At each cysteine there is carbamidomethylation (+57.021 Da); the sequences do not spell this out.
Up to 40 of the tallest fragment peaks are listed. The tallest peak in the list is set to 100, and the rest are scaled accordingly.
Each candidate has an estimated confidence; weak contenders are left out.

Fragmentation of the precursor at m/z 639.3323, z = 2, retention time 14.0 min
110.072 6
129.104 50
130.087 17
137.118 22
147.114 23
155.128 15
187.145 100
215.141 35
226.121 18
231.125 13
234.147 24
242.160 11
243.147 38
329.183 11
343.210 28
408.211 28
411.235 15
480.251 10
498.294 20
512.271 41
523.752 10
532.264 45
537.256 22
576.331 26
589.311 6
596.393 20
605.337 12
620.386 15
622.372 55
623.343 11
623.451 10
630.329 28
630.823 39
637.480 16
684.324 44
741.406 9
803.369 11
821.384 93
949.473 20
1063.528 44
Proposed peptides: {"TLNKHFESSSK": "secure, 99%"}
Elemental formula: C55H88N16O19; Cleavages seen: 8 of 10; Protein: AF4/FMR2 family member 1 (AFF1, P51825); Residues: 1076-1086; Order taken from the database: T1-L2
Peak labels:
110.072	Imm-H
129.104	y1-H2O
130.087	y1-NH3
147.114	y1
187.145	a2
215.141	b2
234.147	y2
243.147	internal NK
329.183	b3
408.211	y4
523.752	y9-NH3^2
532.264	y9^2
537.256	y5
576.331	b5-H2O
630.329	precursor-H2O^2
630.823	precursor-NH3^2
684.324	y6
741.406	b6
803.369	y7-H2O
821.384	y7
949.473	y8
1063.528	y9

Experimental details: The material is from Homo sapiens. Sample conditions: extract: whole proteome; method: triplex SILAC (light/medium/heavy), basic reversed-phase fractionation, Q Exactive; silac mix: light DMSO, medium lenalidomide 1 uM, heavy lenalidomide 10 uM; fraction: 19. Protease used: trypsin. Fragmentation technique: HCD.